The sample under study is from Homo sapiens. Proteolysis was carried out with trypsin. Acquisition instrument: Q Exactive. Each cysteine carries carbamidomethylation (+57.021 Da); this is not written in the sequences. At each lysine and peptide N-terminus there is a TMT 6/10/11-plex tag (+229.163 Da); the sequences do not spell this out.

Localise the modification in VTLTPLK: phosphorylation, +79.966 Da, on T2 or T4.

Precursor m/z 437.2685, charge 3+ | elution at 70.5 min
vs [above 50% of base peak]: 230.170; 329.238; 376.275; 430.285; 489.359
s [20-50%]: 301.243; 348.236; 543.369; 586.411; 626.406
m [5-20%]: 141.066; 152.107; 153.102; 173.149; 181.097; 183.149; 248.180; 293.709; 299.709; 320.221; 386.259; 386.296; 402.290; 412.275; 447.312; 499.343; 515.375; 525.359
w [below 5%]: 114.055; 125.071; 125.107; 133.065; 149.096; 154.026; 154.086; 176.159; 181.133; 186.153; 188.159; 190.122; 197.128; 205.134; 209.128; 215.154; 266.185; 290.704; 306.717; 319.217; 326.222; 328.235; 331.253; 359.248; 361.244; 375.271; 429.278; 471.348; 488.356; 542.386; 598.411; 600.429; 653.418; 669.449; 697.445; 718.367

Localized to T4: VTLT[+79.9663]PLK. b(2) at 430.285 and b(3) at 543.369 can be matched with the modification on T4, but not with it on T2.

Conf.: high, 99%
Interpreted peaks:
| m/z | ion |
|---|---|
| 376.28 | y(1) |
| 489.36 | y(2) |
| 586.41 | y(3) |
| 293.71 | y(3)(2+) |
| 329.24 | b(1) |
| 430.29 | b(2) |
| 543.37 | b(3) |
| 359.25 | y(1)-NH3 |
| 471.35 | y(2)-H2O |
| 669.45 | y(4)-H3PO4 |
| 412.28 | b(2)-H2O |
| 525.36 | b(3)-H2O |
| 626.41 | b(4)-H3PO4 |
| 301.24 | a(1) |
| 402.29 | a(2) |
| 515.38 | a(3) |
| 230.17 | whole tag |